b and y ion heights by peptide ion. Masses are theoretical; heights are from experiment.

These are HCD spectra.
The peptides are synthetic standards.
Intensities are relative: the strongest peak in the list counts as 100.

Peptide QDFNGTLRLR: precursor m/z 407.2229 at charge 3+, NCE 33
-----
MZ=175.119|INT=52 y1
MZ=222.656|INT=2 y3++
MZ=244.093|INT=3 b2
MZ=279.198|INT=6 y4++
MZ=288.203|INT=15 y2
MZ=329.722|INT=6 y5++
MZ=358.232|INT=72 y6++
MZ=415.254|INT=100 y7++
MZ=488.788|INT=79 y8++
MZ=523.275|INT=2 b9++
MZ=546.301|INT=35 y9++
MZ=557.388|INT=1 y4
MZ=829.500|INT=2 y7
-----

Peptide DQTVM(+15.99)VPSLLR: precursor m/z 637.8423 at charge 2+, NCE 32
-----
MZ=175.119|INT=12 y1
MZ=244.093|INT=50 b2
MZ=288.203|INT=5 y2
MZ=293.190|INT=1 y5++
MZ=345.140|INT=23 b3
MZ=401.287|INT=2 y3
MZ=416.241|INT=2 y7++
MZ=444.209|INT=4 b4
MZ=465.776|INT=2 y8++
MZ=488.319|INT=4 y4
MZ=516.299|INT=1 y9++
MZ=585.372|INT=100 y5
MZ=591.244|INT=6 b5
MZ=684.440|INT=33 y6
MZ=690.313|INT=1 b6
MZ=831.476|INT=66 y7
MZ=930.544|INT=23 y8
MZ=1031.592|INT=23 y9
-----

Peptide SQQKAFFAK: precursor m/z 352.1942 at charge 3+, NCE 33
-----
MZ=147.113|INT=100 y1
MZ=183.113|INT=6 y3++
MZ=216.098|INT=29 b2
MZ=218.150|INT=90 y2
MZ=344.156|INT=5 b3
MZ=356.213|INT=4 y6++
MZ=365.218|INT=65 y3
MZ=512.287|INT=36 y4
MZ=543.289|INT=11 b5
MZ=583.324|INT=44 y5
MZ=711.419|INT=10 y6
-----

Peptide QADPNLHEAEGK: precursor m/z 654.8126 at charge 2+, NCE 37
-----
MZ=147.113|INT=22 y1
MZ=200.103|INT=18 b2
MZ=204.134|INT=100 y2
MZ=315.130|INT=15 b3
MZ=333.177|INT=13 y3
MZ=404.214|INT=44 y4
MZ=497.751|INT=58 y9++
MZ=533.257|INT=52 y5
MZ=670.315|INT=90 y6
MZ=783.400|INT=36 y7
MZ=897.442|INT=26 y8
MZ=994.495|INT=94 y9
MZ=1109.522|INT=18 y10
-----

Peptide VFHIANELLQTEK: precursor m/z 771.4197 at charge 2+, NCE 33
-----
MZ=147.113|INT=10 y1
MZ=247.144|INT=2 b2
MZ=276.155|INT=5 y2
MZ=377.203|INT=19 y3
MZ=384.203|INT=100 b3
MZ=406.208|INT=1 b7++
MZ=462.751|INT=1 b8++
MZ=497.287|INT=14 b4
MZ=505.262|INT=14 y4
MZ=519.293|INT=1 b9++
MZ=523.280|INT=1 y9++
MZ=568.324|INT=7 b5
MZ=618.346|INT=13 y5
MZ=648.351|INT=41 y11++
MZ=682.367|INT=3 b6
MZ=721.886|INT=5 y12++
MZ=731.430|INT=7 y6
MZ=811.410|INT=9 b7
MZ=860.472|INT=4 y7
MZ=924.494|INT=9 b8
MZ=974.515|INT=13 y8
MZ=1037.578|INT=4 b9
MZ=1045.552|INT=50 y9
MZ=1158.636|INT=25 y10
MZ=1165.636|INT=2 b10
MZ=1266.684|INT=1 b11
MZ=1295.695|INT=5 y11
MZ=1395.727|INT=1 b12
-----

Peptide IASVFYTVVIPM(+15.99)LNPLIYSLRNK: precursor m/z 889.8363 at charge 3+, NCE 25
-----
MZ=147.113|INT=14 y1
MZ=185.128|INT=15 b2
MZ=261.156|INT=4 y2
MZ=272.160|INT=10 b3
MZ=371.229|INT=5 b4
MZ=417.257|INT=6 y3
MZ=518.297|INT=6 b5
MZ=552.332|INT=5 y9++
MZ=780.436|INT=19 y6
MZ=787.940|INT=100 y13++
MZ=844.482|INT=31 y14++
MZ=881.477|INT=11 b8
MZ=894.016|INT=52 y15++
MZ=943.550|INT=21 y16++
MZ=980.545|INT=4 b9
MZ=994.074|INT=47 y17++
MZ=1075.606|INT=43 y18++
MZ=1103.657|INT=12 y9
MZ=1149.140|INT=35 y19++
MZ=1198.674|INT=6 y20++
MZ=1242.190|INT=13 y21++
MZ=1277.709|INT=7 y22++
MZ=1330.784|INT=6 y11
MZ=1574.872|INT=22 y13
-----

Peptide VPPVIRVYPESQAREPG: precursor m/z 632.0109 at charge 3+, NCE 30
-----
MZ=173.092|INT=2 y2
MZ=197.128|INT=13 b2
MZ=294.181|INT=1 b3
MZ=302.135|INT=1 y3
MZ=329.169|INT=1 y6++
MZ=331.721|INT=1 b6++
MZ=372.685|INT=1 y7++
MZ=393.250|INT=1 b4
MZ=458.236|INT=1 y4
MZ=462.787|INT=1 b8++
MZ=485.733|INT=2 y9++
MZ=529.273|INT=2 y5
MZ=657.331|INT=1 y6
MZ=662.435|INT=1 b6
MZ=694.849|INT=1 y12++
MZ=744.363|INT=3 y7
MZ=751.392|INT=3 y13++
MZ=761.503|INT=1 b7
MZ=796.949|INT=1 b14++
MZ=800.926|INT=4 y14++
MZ=849.452|INT=100 y15++
MZ=861.470|INT=1 b15++
MZ=873.406|INT=1 y8
MZ=897.979|INT=6 y16++
MZ=924.567|INT=1 b8
MZ=970.459|INT=2 y9
MZ=1133.522|INT=1 y10
MZ=1232.591|INT=1 y11
-----

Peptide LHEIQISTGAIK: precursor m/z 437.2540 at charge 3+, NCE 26
-----
MZ=147.113|INT=7 y1
MZ=245.155|INT=4 y5++
MZ=247.142|INT=1 b4++
MZ=251.150|INT=20 b2
MZ=260.197|INT=8 y2
MZ=288.671|INT=4 y6++
MZ=311.171|INT=19 b5++
MZ=331.234|INT=4 y3
MZ=367.713|INT=1 b6++
MZ=380.193|INT=31 b3
MZ=388.255|INT=28 y4
MZ=411.229|INT=6 b7++
MZ=489.303|INT=45 y5
MZ=493.277|INT=40 b4
MZ=576.335|INT=100 y6
MZ=621.336|INT=77 b5
MZ=689.419|INT=35 y7
MZ=734.420|INT=12 b6
MZ=821.452|INT=1 b7
-----

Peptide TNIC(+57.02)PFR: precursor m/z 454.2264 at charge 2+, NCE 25
-----
MZ=175.119|INT=6 y1
MZ=216.098|INT=86 b2
MZ=290.139|INT=5 y4++
MZ=322.187|INT=2 y2
MZ=329.182|INT=38 b3
MZ=346.681|INT=12 y5++
MZ=403.703|INT=6 y6++
MZ=419.240|INT=100 y3
MZ=489.213|INT=3 b4
MZ=579.271|INT=99 y4
MZ=692.355|INT=92 y5
MZ=806.398|INT=9 y6
-----

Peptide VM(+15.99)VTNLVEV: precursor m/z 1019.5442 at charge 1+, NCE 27
-----
MZ=247.111|INT=15 b2
MZ=346.180|INT=17 b3
MZ=447.227|INT=12 b4
MZ=561.270|INT=15 b5
MZ=573.324|INT=5 y5
MZ=674.354|INT=100 b6
MZ=773.423|INT=54 b7
MZ=902.465|INT=26 b8
-----

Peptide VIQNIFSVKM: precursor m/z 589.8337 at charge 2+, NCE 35
-----
MZ=150.058|INT=8 y1
MZ=213.160|INT=51 b2
MZ=278.153|INT=100 y2
MZ=341.218|INT=17 b3
MZ=377.222|INT=19 y3
MZ=455.261|INT=18 b4
MZ=464.254|INT=45 y4
MZ=483.758|INT=2 y8++
MZ=568.345|INT=7 b5
MZ=611.322|INT=56 y5
MZ=724.406|INT=18 y6
MZ=802.446|INT=2 b7
MZ=838.449|INT=30 y7
MZ=901.514|INT=4 b8
MZ=966.508|INT=41 y8
MZ=1079.592|INT=9 y9
-----